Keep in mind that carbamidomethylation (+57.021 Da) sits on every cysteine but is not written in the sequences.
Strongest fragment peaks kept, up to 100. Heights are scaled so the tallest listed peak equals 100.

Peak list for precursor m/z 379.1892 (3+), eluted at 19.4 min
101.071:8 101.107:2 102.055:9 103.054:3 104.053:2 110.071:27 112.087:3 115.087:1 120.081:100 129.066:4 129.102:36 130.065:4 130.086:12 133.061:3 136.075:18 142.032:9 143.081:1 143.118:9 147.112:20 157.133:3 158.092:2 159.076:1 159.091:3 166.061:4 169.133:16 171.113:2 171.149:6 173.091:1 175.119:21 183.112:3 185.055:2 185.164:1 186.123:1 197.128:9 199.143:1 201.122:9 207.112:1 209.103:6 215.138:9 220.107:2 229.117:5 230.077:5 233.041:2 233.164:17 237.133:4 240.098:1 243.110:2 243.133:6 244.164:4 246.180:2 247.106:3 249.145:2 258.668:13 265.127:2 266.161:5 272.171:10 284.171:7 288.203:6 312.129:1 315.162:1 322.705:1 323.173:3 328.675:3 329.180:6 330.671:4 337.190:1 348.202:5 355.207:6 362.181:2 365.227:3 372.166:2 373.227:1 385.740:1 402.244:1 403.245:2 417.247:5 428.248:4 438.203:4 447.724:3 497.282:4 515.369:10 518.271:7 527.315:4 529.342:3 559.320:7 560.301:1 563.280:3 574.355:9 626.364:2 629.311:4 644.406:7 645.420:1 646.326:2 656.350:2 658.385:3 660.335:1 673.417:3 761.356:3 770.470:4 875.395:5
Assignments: 101.07 immonium Q, 101.11 immonium K, 110.07 immonium H, 120.08 immonium F, 129.10 y1-H2O, 130.09 y1-NH3, 136.08 immonium Y, 147.11 y1, 233.16 a2, 266.16 y2-H2O, 284.17 y2, 355.21 y3, 372.17 internal YAH, 438.20 y7²⁺, 518.27 y4, 646.33 y5, 761.36 y6, 875.40 y7
Possible sequences:
  FLNN[Deamidated]QYAHK: 0.85
  FLN[Deamidated]NQYAHK: 0.10
Formula: C52H74N14O15
Precursor mass error: -0.0 ppm
Intensity explained: 45%
Backbone bonds with an ion: 7 of 8
Neutral mass: 1134.546 Da
Order taken from the database: F1-L2

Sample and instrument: The sample was prepared from Homo sapiens. The sample was digested using trypsin. The technique used to fragment the peptides was HCD.